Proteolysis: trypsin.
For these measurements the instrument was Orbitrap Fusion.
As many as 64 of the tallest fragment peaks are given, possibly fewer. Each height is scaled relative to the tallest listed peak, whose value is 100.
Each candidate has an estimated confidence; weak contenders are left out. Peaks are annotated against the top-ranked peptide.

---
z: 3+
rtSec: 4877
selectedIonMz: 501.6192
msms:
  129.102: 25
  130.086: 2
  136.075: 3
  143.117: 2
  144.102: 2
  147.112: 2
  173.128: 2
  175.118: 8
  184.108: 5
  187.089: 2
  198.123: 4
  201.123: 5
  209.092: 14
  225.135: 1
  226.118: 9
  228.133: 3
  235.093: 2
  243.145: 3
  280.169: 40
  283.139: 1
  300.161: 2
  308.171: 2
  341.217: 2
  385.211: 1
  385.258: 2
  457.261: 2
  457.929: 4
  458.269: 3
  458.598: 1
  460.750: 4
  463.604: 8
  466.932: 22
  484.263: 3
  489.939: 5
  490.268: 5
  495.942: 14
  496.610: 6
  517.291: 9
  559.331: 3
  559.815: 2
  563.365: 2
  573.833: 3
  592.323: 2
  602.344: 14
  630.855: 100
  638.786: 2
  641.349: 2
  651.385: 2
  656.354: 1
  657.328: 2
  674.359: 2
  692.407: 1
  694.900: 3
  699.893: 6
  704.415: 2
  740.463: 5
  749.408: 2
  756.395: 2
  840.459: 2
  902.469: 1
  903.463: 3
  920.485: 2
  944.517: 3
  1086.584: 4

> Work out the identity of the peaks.
y1 +R (175.12); y4 +LRD (559.33); y4++ (280.17); y5 +D (674.36); y7 +FV (920.49); y7++ (460.75); y8++ +I (517.29); y9++ +I (573.83); y10++ +G (602.34); y11++ +G (630.86); y12++ +K (694.90); y12+++ (463.60); b2 +NK (243.15); b9 (944.52); y5-NH3 (657.33); y6-NH3 (756.40); y7-NH3 (903.46); b2-H2O (225.14); b2-NH3 (226.12); b3-NH3 (283.14); prec-NH3+++ (495.94); int. GGI (228.13); int. GGII (341.22)

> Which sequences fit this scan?
NKGGIIFVDLRDR
Estimated confidence: 0.99